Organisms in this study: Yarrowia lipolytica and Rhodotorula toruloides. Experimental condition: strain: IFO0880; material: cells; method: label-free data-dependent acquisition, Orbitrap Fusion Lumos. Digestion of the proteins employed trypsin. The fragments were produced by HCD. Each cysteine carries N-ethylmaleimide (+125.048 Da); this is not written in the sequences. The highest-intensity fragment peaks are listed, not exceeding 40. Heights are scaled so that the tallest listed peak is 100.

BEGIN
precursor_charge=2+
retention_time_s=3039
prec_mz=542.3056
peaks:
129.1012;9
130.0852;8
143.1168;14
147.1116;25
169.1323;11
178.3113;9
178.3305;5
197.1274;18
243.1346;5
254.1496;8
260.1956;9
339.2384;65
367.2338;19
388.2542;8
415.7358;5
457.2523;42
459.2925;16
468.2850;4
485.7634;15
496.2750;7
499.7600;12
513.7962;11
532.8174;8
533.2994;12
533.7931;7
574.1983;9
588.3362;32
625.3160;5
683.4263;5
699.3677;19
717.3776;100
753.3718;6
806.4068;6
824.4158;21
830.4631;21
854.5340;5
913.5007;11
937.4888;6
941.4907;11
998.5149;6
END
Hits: {"GLT[-18.0106]LEEAGAIK": "probable, 90%"}
Modified residues: dehydration on T3 | Theoretical neutral mass: 1082.5972 Da | Precursor mass error: -0.5 ppm | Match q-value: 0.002 | From protein: Iron-sulfur cluster assembly protein (FGENESH: predicted gene_12.195, A0A0K3CKI2) | Residues: 106-116 | Species: Rhodotorula toruloides | Observed mass: 1082.597 Da
Fragment ions: {"129.1012": "y1-H2O", "130.0852": "y1-NH3", "143.1168": "a2", "147.1116": "y1", "169.1323": "int(LT[-18.0106]-CO)", "197.1274": "int(LT[-18.0106])", "243.1346": "int(LE)", "254.1496": "b3", "260.1956": "y2", "339.2384": "a4", "367.2338": "b4", "388.2542": "y4", "415.7358": "y8++", "457.2523": "y9++", "459.2925": "y5", "468.2850": "a5", "496.2750": "b5", "513.7962": "y10++", "533.2994": "p-H2O++", "533.7931": "p-NH3++", "588.3362": "y6", "625.3160": "b6", "699.3677": "y7-H2O", "717.3776": "y7", "753.3718": "b8", "806.4068": "b9-H2O", "824.4158": "b9", "830.4631": "y8", "913.5007": "y9", "937.4888": "b10"}